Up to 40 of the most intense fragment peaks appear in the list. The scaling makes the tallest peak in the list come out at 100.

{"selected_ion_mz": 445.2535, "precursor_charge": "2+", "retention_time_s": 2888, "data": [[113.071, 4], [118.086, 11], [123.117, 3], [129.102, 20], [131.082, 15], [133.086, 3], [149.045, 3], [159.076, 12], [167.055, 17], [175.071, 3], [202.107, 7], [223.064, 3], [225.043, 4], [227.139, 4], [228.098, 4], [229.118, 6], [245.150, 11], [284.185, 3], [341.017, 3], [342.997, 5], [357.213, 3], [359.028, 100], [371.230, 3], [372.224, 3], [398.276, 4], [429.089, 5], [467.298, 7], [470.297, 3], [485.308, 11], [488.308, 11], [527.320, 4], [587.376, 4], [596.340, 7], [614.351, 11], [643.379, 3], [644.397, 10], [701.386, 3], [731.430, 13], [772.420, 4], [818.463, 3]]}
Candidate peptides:
1. ASSGVKLEV: very strong, 99%
Modifications: none
Molecular formula: C38H68N10O14
Calculated mass: 888.4916 Da
Precursor mass error: +0.9 ppm
Backbone bonds with an ion: 7 of 8
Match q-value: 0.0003
Protein: Huntingtin-interacting protein 1-related protein (HIP1R, O75146)
Position in protein: 811-819
Taxon: Homo sapiens
Identified fragments: y1 118.086, a2 131.082, b2 159.076, b3-H2O 228.098, y2-H2O 229.118, y7-H2O++ 357.213, int(KLE) 371.230, int(SGVK) 372.224, int(GVKL) 398.276, y4-H2O 470.297, y4 488.308, y5 587.376, b7 643.379, y6 644.397, y7 731.430, b8 772.420, y8 818.463

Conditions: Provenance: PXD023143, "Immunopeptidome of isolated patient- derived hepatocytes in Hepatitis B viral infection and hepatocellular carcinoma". Sample: Homo sapiens. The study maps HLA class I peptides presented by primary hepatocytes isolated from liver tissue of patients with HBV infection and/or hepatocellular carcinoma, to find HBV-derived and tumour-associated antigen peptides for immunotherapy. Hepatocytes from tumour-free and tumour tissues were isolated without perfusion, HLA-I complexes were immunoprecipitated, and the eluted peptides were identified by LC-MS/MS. The sample: extract: HLA-I bound peptides (immunoprecipitation). Keep in mind that nobody digested this sample with a protease before measuring it. Mass spectrometer Orbitrap Fusion Lumos, fragmentation HCD.